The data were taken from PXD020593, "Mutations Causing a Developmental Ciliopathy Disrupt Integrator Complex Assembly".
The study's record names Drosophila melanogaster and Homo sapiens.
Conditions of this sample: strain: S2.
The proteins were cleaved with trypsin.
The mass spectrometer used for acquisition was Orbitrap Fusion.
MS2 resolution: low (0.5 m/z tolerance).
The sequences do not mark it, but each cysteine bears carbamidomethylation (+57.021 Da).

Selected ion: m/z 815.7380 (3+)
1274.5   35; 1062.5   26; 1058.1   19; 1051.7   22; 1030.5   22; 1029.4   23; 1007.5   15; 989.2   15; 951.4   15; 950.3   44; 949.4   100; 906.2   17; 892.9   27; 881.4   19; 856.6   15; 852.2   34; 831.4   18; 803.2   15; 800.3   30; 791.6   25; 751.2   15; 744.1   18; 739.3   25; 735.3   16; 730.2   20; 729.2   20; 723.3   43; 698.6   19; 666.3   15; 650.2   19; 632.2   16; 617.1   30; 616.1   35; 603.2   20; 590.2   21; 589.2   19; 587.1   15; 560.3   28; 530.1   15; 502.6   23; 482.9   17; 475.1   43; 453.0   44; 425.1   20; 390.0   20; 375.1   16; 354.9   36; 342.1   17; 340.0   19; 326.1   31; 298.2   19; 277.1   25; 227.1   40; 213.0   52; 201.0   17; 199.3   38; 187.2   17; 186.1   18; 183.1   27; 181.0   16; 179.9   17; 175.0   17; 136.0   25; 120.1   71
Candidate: (pyro)-QMPIYLAEELPDLPEYSAINR
Confidence: very high
Mods: cyclisation to pyroglutamate on the N-terminus; Chemical formula: C111H169N25O35S; Monoisotopic mass: 2444.1934 Da; Error: -0.5 ppm; Intensity explained: 38%; Cleavages seen: 13 of 20; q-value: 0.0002; From protein: Enhancer of polycomb-like protein (E(Pc), A0A0B4KFP2); Protein positions: 16-36; Species: Drosophila melanogaster; Neutral mass: 2444.192 Da
Matched peaks:
* 136.0 = immonium Y
* 175.0 = y1
* 227.1 = b4(2+)
* 340.0 = b3
* 425.1 = a4
* 453.0 = b4
* 475.1 = y8(2+)
* 560.3 = y5
* 589.2 = y10(2+)
* 616.1 = b5
* 723.3 = y6
* 729.2 = b6
* 800.3 = b7
* 852.2 = y7
* 949.4 = y8
* 950.3 = y8 M+1
* 1062.5 = y9
* 1274.5 = y11